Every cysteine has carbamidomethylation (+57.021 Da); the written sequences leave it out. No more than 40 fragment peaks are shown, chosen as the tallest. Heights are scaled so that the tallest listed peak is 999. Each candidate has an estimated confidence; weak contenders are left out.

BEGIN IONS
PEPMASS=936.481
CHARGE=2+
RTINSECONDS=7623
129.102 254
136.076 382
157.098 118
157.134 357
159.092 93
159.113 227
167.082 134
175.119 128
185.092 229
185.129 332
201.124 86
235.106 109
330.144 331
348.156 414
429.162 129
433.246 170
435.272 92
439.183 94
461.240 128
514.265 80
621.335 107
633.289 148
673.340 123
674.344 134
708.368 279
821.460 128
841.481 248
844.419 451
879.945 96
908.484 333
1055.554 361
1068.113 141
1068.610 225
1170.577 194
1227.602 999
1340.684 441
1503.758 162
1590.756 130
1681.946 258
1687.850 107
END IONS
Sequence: LAPSYLGDFSISGEFLR
Confidence: near certain
Modified residues: none | Formula: C87H130N20O26 | Bond coverage: 13 of 16 | Precursor neutral mass: 1870.947 Da | Cleavage: one end was not made by the enzyme
Marked peaks:
136.076 Y immonium
157.098 int(PS-28)
157.134 a2
167.082 int(PS-18)
175.119 y1
185.092 int(PS)
185.129 b2
201.124 int(SI)
235.106 int(FS)
330.144 int(PSY-18)
348.156 int(PSY)
435.272 y3
461.240 int(PSYL)
514.265 b5-18
621.335 y5
633.289 int(PSYLGD)
708.368 y6
821.460 y7
844.419 y15^2
879.945 y16^2
908.484 y8
1055.554 y9
1170.577 y10
1227.602 y11
1340.684 y12
1503.758 y13

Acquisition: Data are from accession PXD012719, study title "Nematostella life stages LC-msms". The origin of the sample is Nematostella vectensis. Peptides were generated by digestion with trypsin. MS/MS on Q Exactive, fragmentation by HCD.